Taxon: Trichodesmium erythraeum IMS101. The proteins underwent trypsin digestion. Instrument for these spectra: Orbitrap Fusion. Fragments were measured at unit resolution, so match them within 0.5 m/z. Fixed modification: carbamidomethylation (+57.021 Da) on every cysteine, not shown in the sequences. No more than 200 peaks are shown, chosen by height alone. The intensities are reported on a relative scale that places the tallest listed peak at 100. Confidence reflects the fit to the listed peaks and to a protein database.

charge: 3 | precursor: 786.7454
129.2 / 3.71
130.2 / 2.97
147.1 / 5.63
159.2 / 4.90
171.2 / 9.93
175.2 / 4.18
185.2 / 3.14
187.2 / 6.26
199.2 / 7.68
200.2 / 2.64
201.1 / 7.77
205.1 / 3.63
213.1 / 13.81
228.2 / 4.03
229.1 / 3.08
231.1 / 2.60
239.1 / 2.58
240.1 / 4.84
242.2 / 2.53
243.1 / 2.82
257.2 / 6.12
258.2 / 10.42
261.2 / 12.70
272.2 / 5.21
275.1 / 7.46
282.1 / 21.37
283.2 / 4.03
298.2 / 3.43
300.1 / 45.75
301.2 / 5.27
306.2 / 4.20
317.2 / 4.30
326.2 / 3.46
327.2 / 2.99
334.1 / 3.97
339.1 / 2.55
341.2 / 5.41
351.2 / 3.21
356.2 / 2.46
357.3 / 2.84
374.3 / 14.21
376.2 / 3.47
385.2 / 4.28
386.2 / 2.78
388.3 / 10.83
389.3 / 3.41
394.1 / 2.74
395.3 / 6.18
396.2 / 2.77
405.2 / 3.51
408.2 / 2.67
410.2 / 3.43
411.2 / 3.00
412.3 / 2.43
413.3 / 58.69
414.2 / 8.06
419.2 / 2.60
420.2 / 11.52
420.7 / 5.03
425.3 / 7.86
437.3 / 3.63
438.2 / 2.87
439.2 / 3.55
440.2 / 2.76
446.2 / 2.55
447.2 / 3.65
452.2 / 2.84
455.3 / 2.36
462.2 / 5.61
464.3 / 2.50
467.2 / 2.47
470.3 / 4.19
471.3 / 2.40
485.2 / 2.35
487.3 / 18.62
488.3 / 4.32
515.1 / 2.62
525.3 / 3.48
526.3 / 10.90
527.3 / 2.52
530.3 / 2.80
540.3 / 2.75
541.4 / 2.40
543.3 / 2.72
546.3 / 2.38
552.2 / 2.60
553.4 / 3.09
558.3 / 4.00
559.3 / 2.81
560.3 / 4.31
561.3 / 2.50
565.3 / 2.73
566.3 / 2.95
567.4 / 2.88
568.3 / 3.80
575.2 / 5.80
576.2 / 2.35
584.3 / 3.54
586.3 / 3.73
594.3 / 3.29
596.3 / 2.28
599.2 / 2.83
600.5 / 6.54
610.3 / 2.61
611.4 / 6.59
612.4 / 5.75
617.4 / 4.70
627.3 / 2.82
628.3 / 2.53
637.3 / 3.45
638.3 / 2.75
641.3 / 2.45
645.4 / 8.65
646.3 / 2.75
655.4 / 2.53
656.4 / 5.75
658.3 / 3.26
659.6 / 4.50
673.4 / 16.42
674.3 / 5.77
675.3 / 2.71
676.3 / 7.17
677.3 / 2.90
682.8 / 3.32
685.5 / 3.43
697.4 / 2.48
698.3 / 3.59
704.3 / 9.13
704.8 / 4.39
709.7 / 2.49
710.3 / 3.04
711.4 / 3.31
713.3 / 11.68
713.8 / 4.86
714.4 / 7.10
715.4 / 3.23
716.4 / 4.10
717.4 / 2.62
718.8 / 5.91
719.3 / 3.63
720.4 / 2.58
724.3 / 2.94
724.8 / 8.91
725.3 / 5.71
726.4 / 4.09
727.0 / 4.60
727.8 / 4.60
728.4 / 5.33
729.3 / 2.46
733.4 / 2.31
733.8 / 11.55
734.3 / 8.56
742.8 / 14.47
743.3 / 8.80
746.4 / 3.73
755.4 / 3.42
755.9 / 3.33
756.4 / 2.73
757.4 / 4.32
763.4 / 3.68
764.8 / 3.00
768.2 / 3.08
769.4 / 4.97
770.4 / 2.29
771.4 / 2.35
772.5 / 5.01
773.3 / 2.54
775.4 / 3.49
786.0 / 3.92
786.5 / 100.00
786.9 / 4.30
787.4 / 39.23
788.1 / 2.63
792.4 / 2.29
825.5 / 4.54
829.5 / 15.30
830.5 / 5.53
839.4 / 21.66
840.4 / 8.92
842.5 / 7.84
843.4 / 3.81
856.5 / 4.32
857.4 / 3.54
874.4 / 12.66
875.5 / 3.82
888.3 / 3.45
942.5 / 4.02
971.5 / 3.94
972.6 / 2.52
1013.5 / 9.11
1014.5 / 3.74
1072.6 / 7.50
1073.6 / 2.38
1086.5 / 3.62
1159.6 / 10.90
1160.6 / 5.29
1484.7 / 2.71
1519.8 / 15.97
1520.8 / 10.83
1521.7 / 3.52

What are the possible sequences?
VVTIGM(+15.99)EQPDISTEQNIVIQK
Chance of being right: 99%

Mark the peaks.
413.3 = b4 | 300.1 = b3 | 282.1 = b3-H2O | 487.3 = y4 | 742.8 = y13^2+ | 874.4 = b8 | 1159.6 = y10 | 388.3 = y3 | 258.2 = y2-NH3 | 171.2 = a2 | 414.2 = b4 isotope | 842.5 = y7 | 199.2 = b2 | 1072.6 = y9 | 275.1 = y2 | 714.4 = y6 | 395.3 = b4-H2O | 257.2 = y2-H2O | 147.1 = y1 | 728.4 = b7-H2O | 1160.6 = y10 isotope | 272.2 = a3 | 617.4 = b6 | 488.3 = y4 isotope | 875.5 = b8 isotope | 843.4 = y7 isotope | 746.4 = b7 | 1086.5 = b10 | 389.3 = y3 isotope | 715.4 = y6 isotope | 452.2 = b5-H2O | 1484.7 = y13 | 729.3 = b7-H2O isotope | 1073.6 = y9 isotope

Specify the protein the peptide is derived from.
Gas vesicle protein GvpN (Tery_2329, Q112M3), residues 188 to 208.